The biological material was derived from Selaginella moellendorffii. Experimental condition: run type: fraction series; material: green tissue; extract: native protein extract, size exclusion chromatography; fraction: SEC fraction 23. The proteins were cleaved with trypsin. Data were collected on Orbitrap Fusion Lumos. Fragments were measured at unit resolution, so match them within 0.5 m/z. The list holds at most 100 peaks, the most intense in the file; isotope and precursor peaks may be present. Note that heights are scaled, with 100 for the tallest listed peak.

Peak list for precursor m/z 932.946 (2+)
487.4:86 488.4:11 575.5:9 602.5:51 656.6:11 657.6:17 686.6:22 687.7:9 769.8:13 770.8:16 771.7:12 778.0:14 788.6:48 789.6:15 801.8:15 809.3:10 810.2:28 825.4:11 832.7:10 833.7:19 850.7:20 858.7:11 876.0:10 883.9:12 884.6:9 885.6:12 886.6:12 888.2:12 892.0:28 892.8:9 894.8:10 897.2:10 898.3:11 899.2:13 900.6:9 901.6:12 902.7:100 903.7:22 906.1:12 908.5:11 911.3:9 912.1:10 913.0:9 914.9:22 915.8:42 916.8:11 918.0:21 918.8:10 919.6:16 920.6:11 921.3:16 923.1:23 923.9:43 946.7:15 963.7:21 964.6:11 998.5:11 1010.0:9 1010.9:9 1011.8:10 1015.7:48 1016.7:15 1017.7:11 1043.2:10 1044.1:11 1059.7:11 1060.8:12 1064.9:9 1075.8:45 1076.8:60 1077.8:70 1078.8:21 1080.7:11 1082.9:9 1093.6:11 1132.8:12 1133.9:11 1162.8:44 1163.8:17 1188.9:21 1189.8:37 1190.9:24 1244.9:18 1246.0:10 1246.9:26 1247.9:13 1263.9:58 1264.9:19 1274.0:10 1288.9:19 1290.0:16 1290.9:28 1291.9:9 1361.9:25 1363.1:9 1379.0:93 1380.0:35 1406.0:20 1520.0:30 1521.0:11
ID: VFVNDQFLNWDPENK [99%]
Molecular formula: C86H121N21O26
Calculated mass: 1863.8792 Da
Explained intensity: 54%
Residues the ladder does not order: P12-K15
Peak annotations: 487.4 is y4 | 602.5 is y5 | 788.6 is y6 | 902.7 is y7 | 1015.7 is y8 | 1162.8 is y9 | 1290.9 is y10 | 1406.0 is y11 | 1520.0 is y12 | 810.2 is y13²⁺ | 883.9 is y14²⁺ | 575.5 is b5 | 850.7 is b7 | 963.7 is b8 | 1077.8 is b9 | 1263.9 is b10 | 1379.0 is b11 | 884.6 is y7-H2O | 885.6 is y7-NH3 | 686.6 is b6-NH3 | 833.7 is b7-NH3 | 946.7 is b8-NH3 | 1246.9 is b10-NH3 | 923.9 is precursor-H2O²⁺ | 488.4 is y4 isotope | 687.7 is b6-NH3 isotope | 789.6 is y6 isotope | 903.7 is y7 isotope | 964.6 is b8 isotope | 1016.7 is y8 isotope | 1078.8 is b9 isotope | 1163.8 is y9 isotope | 1247.9 is b10-NH3 isotope | 1264.9 is b10 isotope | 1291.9 is y10 isotope | 1380.0 is b11 isotope | 1521.0 is y12 isotope